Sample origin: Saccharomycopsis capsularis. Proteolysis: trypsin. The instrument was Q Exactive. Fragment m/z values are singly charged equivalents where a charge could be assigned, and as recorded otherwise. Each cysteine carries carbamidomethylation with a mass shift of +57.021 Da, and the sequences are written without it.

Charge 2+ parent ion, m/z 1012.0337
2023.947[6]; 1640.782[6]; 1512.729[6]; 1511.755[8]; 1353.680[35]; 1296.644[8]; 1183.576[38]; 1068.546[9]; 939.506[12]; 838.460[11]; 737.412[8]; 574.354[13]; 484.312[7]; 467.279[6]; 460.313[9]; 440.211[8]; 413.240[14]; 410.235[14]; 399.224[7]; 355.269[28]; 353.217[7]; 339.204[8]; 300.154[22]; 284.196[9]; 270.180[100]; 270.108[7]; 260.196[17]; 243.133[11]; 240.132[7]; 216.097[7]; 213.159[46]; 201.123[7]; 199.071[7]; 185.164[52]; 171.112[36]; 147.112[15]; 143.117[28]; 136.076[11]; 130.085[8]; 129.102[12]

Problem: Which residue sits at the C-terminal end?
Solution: That is lysine (K).

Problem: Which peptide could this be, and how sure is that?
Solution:
#1 VLGLESAGIDETTYNSILK 0.99

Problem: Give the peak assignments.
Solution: 270.18: b3 | 185.16: a2 | 213.16: b2 | 1183.58: y10 | 171.11: int. LG | 1353.68: y12 | 143.12: int. LG-CO | 355.27: y3-H2O | 300.15: int. GLE | 260.20: y2 | 147.11: y1 | 574.35: y5 | 939.51: y8 | 129.10: y1-H2O | 243.13: int. LE | 838.46: y7 | 136.08: imm Y | 284.20: int. LGL | 1068.55: y9 | 460.31: y4 | 1296.64: y11 | 737.41: y6 | 1511.76: y14 | 130.09: y1-NH3 | 201.12: int. SI | 216.10: int. SAG | 1640.78: y15

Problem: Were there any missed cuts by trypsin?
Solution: None.

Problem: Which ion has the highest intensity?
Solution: The identity of the m/z 270.180 peak is b3: the first 3 residues (VLG), charge 1+.